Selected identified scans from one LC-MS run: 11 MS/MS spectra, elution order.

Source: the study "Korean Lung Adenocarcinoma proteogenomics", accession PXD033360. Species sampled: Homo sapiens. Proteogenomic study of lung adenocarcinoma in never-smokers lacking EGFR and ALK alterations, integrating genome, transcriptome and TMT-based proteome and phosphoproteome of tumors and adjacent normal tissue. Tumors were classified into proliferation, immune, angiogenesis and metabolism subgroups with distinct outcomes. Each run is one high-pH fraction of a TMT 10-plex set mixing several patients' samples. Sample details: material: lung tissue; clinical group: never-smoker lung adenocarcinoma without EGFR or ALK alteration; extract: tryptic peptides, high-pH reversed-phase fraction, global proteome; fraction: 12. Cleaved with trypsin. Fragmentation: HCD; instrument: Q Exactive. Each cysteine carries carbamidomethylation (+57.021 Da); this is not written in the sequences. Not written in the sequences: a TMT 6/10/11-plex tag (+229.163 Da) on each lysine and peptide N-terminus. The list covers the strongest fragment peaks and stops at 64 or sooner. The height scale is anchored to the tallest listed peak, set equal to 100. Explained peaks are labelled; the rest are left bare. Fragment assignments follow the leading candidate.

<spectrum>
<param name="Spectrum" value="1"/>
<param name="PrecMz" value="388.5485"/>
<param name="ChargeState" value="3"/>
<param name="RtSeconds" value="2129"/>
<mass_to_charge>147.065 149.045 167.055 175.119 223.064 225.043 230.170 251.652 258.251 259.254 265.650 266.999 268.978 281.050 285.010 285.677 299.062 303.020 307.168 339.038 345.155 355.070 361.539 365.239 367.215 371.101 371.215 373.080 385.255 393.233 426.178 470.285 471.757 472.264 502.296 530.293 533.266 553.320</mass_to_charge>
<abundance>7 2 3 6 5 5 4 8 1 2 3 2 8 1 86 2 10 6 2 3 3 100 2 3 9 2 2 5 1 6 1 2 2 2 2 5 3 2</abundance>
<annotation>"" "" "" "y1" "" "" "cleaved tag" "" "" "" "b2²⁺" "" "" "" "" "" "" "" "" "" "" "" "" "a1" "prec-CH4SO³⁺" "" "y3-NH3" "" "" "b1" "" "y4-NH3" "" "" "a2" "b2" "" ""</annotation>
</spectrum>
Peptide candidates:
1) YHM(ox)VGRR | highly likely
Organism: Homo sapiens

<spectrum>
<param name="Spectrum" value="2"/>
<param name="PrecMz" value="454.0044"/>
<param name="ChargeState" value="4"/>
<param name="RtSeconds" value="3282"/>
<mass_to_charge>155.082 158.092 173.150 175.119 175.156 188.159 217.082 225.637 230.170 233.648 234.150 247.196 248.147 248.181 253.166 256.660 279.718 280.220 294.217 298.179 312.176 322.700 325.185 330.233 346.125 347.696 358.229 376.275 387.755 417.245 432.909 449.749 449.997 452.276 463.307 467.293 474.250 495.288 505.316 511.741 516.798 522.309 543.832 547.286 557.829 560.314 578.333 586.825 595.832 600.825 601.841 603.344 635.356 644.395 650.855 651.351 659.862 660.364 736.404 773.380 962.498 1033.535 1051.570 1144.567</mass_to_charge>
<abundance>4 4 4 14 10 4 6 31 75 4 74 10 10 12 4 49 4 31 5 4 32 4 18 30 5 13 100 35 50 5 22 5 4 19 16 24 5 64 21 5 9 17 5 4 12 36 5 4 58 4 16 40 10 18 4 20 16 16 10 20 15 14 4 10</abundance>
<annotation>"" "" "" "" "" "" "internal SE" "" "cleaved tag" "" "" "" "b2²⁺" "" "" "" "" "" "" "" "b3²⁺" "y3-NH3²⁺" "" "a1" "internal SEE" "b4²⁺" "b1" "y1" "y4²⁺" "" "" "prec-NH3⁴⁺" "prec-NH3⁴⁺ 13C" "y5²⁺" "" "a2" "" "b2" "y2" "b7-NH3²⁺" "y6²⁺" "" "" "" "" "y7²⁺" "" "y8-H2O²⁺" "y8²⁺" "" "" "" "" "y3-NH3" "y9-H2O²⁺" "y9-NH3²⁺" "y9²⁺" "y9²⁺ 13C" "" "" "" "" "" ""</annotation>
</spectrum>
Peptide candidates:
1) QHQASEEIREK | almost certain
Organism: Homo sapiens

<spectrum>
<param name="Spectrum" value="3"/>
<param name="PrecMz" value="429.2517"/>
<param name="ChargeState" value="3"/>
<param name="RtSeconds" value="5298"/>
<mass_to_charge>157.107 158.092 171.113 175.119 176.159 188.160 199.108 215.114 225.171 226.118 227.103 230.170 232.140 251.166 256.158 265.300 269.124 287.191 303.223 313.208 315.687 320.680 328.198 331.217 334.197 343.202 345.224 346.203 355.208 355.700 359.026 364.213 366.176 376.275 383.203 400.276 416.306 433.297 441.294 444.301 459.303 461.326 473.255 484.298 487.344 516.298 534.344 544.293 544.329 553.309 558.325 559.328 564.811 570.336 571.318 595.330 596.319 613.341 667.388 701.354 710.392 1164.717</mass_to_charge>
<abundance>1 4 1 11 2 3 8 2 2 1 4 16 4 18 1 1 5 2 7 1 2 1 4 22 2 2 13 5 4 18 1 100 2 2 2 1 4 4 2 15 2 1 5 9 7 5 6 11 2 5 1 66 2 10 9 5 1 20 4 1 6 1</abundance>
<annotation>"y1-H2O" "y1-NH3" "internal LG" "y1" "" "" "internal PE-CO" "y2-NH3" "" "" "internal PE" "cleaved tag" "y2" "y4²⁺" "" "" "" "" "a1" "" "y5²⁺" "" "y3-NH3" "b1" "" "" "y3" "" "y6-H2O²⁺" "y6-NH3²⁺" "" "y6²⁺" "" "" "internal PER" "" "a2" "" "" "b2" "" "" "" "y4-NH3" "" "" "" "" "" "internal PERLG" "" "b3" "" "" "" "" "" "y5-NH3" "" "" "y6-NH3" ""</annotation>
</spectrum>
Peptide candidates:
1) TLDPERLGR | almost certain
Organism: Homo sapiens

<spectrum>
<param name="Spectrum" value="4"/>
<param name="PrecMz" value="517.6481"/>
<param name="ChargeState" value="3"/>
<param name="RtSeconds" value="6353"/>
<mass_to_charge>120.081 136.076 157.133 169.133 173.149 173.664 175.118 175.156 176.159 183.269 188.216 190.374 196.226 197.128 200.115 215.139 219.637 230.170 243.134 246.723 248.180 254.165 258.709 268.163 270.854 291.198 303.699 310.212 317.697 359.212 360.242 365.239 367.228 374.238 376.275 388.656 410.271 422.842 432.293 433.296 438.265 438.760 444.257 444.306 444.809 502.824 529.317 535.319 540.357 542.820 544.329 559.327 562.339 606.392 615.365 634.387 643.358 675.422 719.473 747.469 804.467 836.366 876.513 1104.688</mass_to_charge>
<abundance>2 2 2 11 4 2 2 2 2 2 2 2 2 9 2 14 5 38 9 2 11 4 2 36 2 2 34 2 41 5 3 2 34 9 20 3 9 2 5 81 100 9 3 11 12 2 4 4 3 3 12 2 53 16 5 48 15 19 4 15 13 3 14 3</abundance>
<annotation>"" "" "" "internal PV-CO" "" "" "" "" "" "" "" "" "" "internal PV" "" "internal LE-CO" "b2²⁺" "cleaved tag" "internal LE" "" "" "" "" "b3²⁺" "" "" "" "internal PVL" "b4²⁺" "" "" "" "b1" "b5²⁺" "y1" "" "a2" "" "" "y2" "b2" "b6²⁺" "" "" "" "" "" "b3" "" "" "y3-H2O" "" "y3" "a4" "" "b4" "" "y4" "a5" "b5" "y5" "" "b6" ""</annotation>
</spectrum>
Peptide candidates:
1) HAPVLELEGK | almost certain
Organism: Homo sapiens

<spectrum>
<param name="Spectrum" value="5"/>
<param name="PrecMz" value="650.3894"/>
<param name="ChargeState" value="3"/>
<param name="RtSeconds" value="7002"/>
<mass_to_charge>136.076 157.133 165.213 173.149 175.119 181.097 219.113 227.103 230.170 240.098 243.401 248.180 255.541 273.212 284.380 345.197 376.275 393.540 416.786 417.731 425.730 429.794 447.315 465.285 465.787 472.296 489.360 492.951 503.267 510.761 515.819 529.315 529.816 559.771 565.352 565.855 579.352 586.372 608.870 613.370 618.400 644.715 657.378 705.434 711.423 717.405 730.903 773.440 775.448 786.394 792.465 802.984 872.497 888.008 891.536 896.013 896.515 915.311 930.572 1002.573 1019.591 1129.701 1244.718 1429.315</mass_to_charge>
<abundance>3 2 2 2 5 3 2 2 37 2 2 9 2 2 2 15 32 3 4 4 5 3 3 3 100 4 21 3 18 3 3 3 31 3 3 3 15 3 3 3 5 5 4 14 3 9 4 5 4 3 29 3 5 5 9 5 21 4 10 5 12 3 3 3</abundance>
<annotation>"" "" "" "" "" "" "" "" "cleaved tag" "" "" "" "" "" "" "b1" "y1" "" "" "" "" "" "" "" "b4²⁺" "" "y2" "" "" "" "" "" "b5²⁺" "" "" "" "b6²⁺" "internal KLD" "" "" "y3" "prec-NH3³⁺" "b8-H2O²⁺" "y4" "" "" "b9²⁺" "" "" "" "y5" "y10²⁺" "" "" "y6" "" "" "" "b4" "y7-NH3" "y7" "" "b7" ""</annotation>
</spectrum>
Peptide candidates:
1) DKLDQVSSEIK | almost certain
Organism: Homo sapiens

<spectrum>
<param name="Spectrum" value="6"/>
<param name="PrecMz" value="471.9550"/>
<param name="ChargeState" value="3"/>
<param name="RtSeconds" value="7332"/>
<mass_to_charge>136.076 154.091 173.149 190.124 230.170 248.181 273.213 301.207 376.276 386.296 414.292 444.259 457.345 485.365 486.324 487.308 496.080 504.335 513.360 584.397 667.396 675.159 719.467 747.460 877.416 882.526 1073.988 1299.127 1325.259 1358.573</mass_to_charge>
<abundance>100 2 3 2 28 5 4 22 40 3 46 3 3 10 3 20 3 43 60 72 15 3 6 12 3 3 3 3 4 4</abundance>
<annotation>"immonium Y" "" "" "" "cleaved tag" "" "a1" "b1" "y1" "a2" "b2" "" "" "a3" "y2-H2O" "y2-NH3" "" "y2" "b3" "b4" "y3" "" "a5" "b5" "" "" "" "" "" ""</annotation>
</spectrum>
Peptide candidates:
1) ALVAYYQK | almost certain
Organism: Homo sapiens

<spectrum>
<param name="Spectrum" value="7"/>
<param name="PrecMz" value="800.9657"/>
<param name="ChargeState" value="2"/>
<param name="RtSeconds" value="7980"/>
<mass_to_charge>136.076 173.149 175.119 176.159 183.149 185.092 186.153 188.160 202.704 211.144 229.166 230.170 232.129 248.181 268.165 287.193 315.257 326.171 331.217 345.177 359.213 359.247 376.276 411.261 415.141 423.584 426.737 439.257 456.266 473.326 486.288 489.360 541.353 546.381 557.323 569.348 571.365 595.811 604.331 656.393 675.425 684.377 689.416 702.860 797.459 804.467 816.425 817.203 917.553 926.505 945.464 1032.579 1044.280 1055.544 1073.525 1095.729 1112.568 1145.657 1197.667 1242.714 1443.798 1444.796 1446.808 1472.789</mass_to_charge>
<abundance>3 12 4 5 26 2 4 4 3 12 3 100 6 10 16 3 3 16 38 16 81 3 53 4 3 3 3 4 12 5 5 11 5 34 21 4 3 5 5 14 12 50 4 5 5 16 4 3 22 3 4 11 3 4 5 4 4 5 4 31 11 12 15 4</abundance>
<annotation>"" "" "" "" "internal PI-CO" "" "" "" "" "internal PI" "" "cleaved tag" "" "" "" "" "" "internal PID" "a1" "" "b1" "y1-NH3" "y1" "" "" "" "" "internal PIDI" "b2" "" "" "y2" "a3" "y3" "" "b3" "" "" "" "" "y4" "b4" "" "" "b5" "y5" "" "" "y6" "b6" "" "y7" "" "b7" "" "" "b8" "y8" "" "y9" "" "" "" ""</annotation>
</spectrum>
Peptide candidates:
1) EPIDIEEGIK | almost certain
Organism: Homo sapiens

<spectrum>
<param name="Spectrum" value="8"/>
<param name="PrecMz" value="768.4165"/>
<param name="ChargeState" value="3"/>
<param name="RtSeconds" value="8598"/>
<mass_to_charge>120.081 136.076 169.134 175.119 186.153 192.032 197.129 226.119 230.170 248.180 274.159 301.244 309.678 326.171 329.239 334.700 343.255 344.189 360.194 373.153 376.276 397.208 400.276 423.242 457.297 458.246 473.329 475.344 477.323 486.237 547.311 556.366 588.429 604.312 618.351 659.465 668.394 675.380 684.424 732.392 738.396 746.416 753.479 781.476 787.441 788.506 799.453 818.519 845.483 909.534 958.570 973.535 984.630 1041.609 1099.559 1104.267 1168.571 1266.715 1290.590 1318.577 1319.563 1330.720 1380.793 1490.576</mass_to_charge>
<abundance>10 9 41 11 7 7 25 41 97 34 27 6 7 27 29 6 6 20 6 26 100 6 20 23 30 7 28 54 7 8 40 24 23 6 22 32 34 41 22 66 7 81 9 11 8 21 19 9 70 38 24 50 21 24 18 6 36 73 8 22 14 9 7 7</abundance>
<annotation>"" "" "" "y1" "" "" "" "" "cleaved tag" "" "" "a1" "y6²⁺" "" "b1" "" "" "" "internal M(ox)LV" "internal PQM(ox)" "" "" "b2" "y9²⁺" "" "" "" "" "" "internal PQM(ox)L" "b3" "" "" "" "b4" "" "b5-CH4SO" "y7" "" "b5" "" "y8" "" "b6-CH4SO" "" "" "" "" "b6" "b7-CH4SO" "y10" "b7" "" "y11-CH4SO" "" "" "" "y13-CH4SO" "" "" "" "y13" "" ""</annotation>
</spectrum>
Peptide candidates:
1) VAM(ox)ANIQPQM(ox)LVAGATSIAR | highly likely
Organism: Homo sapiens

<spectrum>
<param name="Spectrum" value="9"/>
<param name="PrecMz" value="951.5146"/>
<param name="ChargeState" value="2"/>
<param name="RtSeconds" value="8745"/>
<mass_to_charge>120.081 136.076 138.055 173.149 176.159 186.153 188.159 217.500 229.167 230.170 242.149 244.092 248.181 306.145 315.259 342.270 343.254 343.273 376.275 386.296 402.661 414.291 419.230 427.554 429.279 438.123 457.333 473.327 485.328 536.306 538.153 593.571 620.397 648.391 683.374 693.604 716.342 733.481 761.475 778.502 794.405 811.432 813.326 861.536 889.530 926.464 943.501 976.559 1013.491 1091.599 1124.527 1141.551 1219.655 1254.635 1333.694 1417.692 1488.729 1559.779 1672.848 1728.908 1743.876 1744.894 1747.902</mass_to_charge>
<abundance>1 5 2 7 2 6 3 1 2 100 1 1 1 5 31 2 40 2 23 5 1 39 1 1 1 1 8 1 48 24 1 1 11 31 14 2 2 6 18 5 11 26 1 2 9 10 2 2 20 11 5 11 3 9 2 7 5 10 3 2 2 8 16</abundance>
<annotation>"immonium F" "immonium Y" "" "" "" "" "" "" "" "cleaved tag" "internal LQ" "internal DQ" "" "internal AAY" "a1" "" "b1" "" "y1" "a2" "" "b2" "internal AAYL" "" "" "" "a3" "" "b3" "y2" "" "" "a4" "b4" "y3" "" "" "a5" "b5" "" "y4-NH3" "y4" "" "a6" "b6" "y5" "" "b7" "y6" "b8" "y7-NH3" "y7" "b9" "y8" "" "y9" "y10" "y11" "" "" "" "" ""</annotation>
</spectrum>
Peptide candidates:
1) IAAYLQSDQFCK | almost certain
Organism: Homo sapiens

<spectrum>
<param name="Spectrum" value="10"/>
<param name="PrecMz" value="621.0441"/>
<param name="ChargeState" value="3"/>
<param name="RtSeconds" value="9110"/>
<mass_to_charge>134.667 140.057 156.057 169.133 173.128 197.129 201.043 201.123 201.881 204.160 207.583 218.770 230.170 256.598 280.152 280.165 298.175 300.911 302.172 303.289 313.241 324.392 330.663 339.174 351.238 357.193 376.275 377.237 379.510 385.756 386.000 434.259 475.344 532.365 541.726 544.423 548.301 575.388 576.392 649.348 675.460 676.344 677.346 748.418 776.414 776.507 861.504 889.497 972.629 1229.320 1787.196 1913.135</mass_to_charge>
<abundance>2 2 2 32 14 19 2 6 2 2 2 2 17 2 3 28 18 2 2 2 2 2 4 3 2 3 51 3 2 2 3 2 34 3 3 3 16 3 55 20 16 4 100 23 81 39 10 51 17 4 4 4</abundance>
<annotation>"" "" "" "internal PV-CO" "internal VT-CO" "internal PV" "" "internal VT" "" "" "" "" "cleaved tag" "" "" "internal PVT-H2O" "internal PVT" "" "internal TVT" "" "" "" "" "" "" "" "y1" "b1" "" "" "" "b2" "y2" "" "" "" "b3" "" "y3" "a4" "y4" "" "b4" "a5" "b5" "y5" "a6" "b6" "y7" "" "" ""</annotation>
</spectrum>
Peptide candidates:
1) FGNEVIPVTVTVK | almost certain
Organism: Homo sapiens

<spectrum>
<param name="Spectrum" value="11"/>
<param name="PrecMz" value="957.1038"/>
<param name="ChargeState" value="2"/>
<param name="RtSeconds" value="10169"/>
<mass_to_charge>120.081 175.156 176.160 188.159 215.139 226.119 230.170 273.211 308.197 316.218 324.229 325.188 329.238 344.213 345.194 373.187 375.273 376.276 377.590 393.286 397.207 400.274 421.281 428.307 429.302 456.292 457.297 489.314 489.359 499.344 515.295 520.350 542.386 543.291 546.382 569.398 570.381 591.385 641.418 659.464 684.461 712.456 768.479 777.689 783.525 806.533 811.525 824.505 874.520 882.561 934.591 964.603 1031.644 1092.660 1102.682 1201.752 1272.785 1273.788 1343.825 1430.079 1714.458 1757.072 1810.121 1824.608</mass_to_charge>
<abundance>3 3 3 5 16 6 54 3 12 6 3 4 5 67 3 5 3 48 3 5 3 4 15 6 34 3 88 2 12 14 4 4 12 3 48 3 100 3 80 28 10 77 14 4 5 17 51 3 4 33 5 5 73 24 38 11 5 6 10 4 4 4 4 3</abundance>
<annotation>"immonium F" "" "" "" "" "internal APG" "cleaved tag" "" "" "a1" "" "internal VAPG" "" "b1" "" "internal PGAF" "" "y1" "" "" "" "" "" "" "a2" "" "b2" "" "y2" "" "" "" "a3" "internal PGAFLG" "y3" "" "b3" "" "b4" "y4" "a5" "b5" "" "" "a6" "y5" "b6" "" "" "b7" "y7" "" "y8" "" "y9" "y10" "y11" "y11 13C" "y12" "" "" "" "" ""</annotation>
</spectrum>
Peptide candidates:
1) NLIAAVAPGAFLGLK | almost certain
Organism: Homo sapiens